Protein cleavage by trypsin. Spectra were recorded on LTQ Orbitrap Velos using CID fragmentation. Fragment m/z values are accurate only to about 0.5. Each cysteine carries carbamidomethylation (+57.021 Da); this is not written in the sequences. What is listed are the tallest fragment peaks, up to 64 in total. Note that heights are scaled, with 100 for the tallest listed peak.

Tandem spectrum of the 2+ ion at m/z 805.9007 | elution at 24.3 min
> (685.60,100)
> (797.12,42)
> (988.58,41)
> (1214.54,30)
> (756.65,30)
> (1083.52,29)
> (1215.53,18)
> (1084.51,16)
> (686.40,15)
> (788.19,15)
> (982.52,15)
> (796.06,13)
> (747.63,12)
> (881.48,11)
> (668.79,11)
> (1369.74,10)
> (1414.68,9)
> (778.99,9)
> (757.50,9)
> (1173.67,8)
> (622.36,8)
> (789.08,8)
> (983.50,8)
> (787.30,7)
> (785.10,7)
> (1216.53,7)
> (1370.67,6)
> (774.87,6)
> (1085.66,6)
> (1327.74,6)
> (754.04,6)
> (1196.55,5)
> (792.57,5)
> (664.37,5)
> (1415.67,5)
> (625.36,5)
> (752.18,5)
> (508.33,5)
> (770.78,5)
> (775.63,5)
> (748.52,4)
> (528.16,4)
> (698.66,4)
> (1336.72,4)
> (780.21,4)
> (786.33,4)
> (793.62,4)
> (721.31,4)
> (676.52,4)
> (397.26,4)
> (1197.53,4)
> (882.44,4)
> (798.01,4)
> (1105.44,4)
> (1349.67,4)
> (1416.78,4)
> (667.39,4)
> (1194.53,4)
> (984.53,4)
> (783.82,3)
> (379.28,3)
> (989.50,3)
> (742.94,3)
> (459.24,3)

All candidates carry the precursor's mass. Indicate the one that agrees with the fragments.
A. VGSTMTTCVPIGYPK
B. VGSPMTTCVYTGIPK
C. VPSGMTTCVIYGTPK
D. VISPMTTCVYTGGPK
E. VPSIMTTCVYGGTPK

Choose E, VPSIMTTCVYGGTPK.

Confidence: 0.99
Assigned peaks:
379.28  b4-18
397.26  b4
459.24  y5
528.16  b5
622.36  y6
664.37  y12^2+
721.31  y7
747.63  y14-18^2+
756.65  y14^2+
797.12  prec-18^2+
881.48  y8
882.44  y8 isotope
982.52  y9
983.50  y9 isotope
989.50  b9
1083.52  y10
1084.51  y10 isotope
1196.55  y11-18
1214.54  y11
1215.53  y11 isotope
1327.74  y12
1349.67  b13-18
1414.68  y13
1415.67  y13 isotope